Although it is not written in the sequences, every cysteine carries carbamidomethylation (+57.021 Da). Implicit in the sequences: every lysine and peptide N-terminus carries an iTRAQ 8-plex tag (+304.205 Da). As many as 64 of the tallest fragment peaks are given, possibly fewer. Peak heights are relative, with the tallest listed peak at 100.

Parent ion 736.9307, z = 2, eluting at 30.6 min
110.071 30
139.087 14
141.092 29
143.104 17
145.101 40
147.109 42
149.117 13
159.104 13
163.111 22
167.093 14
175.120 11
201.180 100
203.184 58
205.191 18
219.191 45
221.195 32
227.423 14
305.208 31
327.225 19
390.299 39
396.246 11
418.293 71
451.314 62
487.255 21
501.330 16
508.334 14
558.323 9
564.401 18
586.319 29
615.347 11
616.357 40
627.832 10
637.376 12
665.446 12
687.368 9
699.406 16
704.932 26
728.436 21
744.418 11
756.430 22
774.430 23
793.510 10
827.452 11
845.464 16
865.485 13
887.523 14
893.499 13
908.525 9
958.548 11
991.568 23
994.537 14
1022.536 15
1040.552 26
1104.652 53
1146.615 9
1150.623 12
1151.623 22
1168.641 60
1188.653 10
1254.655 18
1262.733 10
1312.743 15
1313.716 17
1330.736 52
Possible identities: {"IM(+15.99)DQTLK": "near certain"}
Modified residues: oxidation on M2
Chemical formula: C50[13C]14H113N15[15N]2O19S
Calculated mass: 1471.8530 Da
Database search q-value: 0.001
Precursor neutral mass: 1471.847 Da
Interpreted peaks: 305.208 tag ion, 390.299 a1, 418.293 b1, 451.314 y1, 501.330 b2-CH4SO, 564.401 y2, 616.357 b3-CH4SO, 665.446 y3, 704.932 precursor-CH4SO++, 744.418 b4-CH4SO, 793.510 y4, 845.464 b5-CH4SO, 908.525 y5, 958.548 b6-CH4SO, 991.568 y6-CH4SO, 1022.536 b6

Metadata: Sample source (organism): Capra hircus. Sample conditions: strain: Anhui white goat; material: ovary; itraq mix: prepubertal and pubertal ovaries. Peptides were generated by digestion with trypsin. The mass spectrometer used for acquisition was Q Exactive HF.